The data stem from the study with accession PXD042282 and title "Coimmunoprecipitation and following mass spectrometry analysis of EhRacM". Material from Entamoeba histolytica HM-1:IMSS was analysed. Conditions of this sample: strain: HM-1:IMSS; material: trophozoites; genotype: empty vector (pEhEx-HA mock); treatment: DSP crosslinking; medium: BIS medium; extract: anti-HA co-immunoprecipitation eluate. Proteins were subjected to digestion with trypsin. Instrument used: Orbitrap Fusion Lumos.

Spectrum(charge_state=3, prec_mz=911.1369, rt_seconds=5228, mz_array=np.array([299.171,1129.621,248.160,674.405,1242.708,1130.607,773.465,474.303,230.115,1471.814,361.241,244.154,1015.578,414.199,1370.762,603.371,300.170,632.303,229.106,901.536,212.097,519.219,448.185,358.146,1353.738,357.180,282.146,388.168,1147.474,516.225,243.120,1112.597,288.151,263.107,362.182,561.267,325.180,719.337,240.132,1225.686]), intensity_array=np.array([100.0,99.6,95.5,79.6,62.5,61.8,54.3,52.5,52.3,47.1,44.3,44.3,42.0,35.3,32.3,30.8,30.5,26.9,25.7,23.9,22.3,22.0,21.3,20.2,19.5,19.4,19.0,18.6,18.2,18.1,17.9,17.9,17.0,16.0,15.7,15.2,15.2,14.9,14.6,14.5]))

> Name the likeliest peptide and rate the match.
NAIDFASANDQLTQLNNQVAELITK
Assignment confidence: firm, 99%

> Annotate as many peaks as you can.
299.171: b3, 1129.621: y10, 248.160: y2, 674.405: y6, 1242.708: y11, 230.115: internal TQ, 1471.814: y13, 361.241: y3, 1015.578: y9, 414.199: b4, 1370.762: y12, 603.371: y5, 632.303: b6, 901.536: y8, 1353.738: y12-NH3, 282.146: b3-NH3, 1112.597: y10-NH3, 561.267: b5, 719.337: b7, 1225.686: y11-NH3